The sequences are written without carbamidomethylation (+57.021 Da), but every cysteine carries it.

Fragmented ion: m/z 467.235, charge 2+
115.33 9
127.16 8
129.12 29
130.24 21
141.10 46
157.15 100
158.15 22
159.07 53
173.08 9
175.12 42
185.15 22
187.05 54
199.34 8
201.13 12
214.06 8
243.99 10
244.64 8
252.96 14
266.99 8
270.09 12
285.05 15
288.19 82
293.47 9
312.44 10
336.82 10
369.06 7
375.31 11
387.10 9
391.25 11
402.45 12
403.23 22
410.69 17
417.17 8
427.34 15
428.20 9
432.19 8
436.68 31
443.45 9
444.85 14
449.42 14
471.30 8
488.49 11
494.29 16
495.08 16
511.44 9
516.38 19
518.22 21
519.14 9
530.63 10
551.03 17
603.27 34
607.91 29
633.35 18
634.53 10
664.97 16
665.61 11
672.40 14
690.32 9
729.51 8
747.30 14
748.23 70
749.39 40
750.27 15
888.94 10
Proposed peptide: ADGSSLDLR
Certainty: 99%
Modified residues: none
Share of listed intensity explained: 36%
Cleavages seen: 7 of 8
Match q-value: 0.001
Observed mass: 932.455 Da
Fragment ions:
| m/z | ion |
|---|---|
| 157.15 | y1-H2O |
| 159.07 | a2 |
| 175.12 | y1 |
| 187.05 | b2 |
| 243.99 | b3 |
| 288.19 | y2 |
| 403.23 | y3 |
| 516.38 | y4 |
| 603.27 | y5 |
| 672.40 | y6-H2O |
| 690.32 | y6 |
| 747.30 | y7 |

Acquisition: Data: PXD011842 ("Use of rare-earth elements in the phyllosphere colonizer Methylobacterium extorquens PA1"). The material is from Methylorubrum extorquens PA1. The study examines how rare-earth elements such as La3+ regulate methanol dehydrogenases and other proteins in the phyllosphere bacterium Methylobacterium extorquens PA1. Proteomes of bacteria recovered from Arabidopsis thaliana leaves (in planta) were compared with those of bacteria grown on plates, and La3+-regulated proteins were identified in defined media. Sample conditions: strain: PA1; material: bacterial cells. The proteins underwent trypsin digestion. These are HCD spectra acquired on Orbitrap Fusion. Fragment tolerance: 0.5 m/z.